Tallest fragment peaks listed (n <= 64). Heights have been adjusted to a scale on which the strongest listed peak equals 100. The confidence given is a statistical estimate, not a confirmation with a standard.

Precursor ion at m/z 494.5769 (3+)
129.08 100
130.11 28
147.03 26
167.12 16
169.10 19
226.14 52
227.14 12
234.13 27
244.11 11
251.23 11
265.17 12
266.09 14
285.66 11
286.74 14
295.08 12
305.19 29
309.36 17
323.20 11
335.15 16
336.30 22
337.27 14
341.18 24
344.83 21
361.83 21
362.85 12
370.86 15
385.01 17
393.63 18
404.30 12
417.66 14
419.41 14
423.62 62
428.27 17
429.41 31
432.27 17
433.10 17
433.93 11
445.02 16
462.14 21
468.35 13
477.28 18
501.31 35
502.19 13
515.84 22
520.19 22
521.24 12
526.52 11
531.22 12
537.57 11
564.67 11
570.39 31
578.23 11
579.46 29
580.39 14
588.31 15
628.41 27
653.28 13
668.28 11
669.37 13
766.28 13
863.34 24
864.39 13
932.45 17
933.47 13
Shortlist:
1) KPKPS[Phospho]PVS[Phospho]PVASK (almost certain)
Explained intensity: 31%
Bonds covered: 7 of 12
Source protein: E3 ubiquitin-protein ligase RNF213 (Rnf213, E9Q555)
Residues: 267-279
Species: Mus musculus
Order not fixed by the main ion series: K1-P2, P4-S8
Matched peaks:
y_1: 147.03
y_2: 234.13
y_3: 305.19
y_4: 404.30
y_5: 501.31
y_10^2: 564.67
b_2: 226.14
y_1-H2O: 129.08
y_6-H3PO4^2: 285.66
y_7-H3PO4: 669.37
b_6-H3PO4^2: 309.36
y_6^2 or y_7-H3PO4^2: 335.15
y_6 or b_12^2: 668.28
precursor-H3PO4^3: 462.14
y_5+i: 502.19

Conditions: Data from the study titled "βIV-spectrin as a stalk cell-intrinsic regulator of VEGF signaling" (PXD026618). The origin of the sample is Mus musculus. The sample: material: endothelial cells; extract: phosphopeptide enrichment, TiO2. Measurements were performed with Orbitrap Fusion Lumos as the instrument. Fragments were measured at unit resolution, so match them within 0.5 m/z.